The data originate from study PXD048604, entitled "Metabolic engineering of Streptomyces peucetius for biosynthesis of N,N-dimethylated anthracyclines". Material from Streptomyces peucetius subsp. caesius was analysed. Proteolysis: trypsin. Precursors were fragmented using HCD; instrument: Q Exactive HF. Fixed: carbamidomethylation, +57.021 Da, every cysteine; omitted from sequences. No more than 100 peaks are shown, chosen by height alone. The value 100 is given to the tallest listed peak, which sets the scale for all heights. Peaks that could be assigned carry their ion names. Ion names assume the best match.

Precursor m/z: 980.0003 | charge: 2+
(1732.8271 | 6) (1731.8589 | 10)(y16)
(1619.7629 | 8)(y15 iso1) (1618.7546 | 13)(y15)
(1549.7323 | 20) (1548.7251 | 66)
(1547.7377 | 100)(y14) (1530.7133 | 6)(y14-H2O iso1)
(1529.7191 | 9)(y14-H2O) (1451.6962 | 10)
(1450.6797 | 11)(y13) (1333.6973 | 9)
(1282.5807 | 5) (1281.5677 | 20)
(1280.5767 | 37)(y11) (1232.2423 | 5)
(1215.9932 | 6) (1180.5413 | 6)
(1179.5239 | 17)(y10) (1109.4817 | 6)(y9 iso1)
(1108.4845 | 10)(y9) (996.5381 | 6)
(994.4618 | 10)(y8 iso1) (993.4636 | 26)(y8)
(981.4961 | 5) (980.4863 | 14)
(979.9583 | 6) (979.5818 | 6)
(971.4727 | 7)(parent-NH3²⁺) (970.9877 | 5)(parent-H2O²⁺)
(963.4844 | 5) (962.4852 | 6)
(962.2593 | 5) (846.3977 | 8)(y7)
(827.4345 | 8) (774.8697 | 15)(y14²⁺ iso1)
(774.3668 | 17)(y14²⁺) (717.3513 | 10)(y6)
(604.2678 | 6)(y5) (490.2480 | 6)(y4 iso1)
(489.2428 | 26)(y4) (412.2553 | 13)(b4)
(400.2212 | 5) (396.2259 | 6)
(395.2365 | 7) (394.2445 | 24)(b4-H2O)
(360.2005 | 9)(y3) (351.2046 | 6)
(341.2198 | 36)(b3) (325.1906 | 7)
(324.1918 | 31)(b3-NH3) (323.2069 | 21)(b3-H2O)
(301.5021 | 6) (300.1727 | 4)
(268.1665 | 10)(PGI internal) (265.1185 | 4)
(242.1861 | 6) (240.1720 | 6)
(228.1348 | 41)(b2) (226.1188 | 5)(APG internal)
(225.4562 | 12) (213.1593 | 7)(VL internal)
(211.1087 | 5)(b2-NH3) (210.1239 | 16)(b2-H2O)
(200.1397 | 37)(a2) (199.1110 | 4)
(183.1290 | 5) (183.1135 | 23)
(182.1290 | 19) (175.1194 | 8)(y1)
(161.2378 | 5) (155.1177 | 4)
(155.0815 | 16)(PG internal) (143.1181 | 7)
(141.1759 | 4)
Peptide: QVLAPGITADFELDENAR
Assignment confidence: confident
Molecular formula: C85H135N23O30
Monoisotopic mass: 1957.9745 Da
Intensity explained: 64%
Cleavages seen: 14 of 17
Residues whose order the peaks leave open: Q1-V2, G6-I7, N16-A17